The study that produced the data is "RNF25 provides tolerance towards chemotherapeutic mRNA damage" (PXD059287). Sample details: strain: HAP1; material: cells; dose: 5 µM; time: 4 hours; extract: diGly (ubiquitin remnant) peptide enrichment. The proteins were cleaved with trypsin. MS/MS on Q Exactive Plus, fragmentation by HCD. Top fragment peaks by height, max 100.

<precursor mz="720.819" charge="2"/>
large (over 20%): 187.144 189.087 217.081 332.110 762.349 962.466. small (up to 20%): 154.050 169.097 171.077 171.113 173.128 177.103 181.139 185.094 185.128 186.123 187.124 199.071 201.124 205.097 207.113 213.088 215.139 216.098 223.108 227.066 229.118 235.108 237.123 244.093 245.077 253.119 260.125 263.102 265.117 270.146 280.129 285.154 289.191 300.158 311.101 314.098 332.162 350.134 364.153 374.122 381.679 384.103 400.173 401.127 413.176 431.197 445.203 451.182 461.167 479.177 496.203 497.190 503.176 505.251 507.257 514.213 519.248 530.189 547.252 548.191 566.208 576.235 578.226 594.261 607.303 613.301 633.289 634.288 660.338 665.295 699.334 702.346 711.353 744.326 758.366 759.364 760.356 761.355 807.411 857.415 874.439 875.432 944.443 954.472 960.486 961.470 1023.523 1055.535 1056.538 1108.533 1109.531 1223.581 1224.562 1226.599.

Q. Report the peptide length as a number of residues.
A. Residues: 12.

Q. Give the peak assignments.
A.
ion	m/z
y1	185.128
y2	300.158
y3	431.197
y4	594.261
y5	665.295
y6	762.349
y6^2	381.679
y7	875.432
y8	962.466
y9	1109.531
y10	1224.562
b2	217.081
b3	332.110
b4	479.177
b5	566.208
y7-18	857.415
y8-18	944.443
b2-18	199.071
b3-18	314.098
b4-18	461.167
b5-18	548.191
a2	189.087
a4	451.182
int PA	169.097
int SL-28	173.128
int SL	201.124
int FS-28	207.113
int ED-18	227.066
int FS	235.108
int ED	245.077
int DF	263.102
int PAY	332.162
int DFS	350.134
int PAYMD	578.226

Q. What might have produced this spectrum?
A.
1. SEDFSLPAYMDR[+10.0083], near certain

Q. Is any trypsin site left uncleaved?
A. Missed sites: 0.